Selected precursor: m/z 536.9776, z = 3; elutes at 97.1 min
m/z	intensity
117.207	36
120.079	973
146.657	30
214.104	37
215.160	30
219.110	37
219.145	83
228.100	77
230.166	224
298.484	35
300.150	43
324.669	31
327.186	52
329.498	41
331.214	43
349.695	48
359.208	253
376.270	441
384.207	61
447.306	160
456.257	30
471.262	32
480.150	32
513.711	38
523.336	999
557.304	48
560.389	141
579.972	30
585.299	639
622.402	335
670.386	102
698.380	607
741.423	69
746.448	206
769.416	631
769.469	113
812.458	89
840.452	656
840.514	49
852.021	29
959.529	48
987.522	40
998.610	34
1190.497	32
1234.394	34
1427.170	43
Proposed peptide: [TMT6plex]-EPELAAFVFK[TMT6plex], confident, 99%
Modifications: a TMT 6/10/11-plex tag on the N-terminus and a TMT 6/10/11-plex tag on K10
Calculated mass: 1607.9329 Da
Precursor error: -13.6 ppm
Share of listed intensity explained: 81%
Bonds covered: 9 of 9
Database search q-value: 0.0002
Source protein: Rho guanine nucleotide exchange factor TIAM1 (Tiam1, Q60610)
Taxon: Mus musculus
Precursor neutral mass: 1607.911 Da
Annotation: imm(F) = 120.079, internal AF = 219.110, intact tag = 230.166, a1+ = 331.214, b1+ = 359.208, y1+ = 376.270, b2+ = 456.257, y2+ = 523.336, a3+ = 557.304, b3+ = 585.299, y3+ = 622.402, a4+ = 670.386, b4+ = 698.380, a5+ = 741.423, b5+ = 769.416, y4+ = 769.469, a6+ = 812.458, b6+ = 840.452, a7+ = 959.529, b7+ = 987.522

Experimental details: Species sampled: Mus musculus. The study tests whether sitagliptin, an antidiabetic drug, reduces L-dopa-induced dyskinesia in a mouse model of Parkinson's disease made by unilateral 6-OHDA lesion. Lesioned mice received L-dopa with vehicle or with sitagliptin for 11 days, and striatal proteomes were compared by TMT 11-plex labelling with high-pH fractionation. Conditions of this sample: run type: fraction series; material: striatum; mixed conditions: vehicle + L-dopa and sitagliptin + L-dopa; fraction: fraction 07. Peptides were generated by digestion with trypsin. Acquired on Orbitrap Exploris 240 with HCD.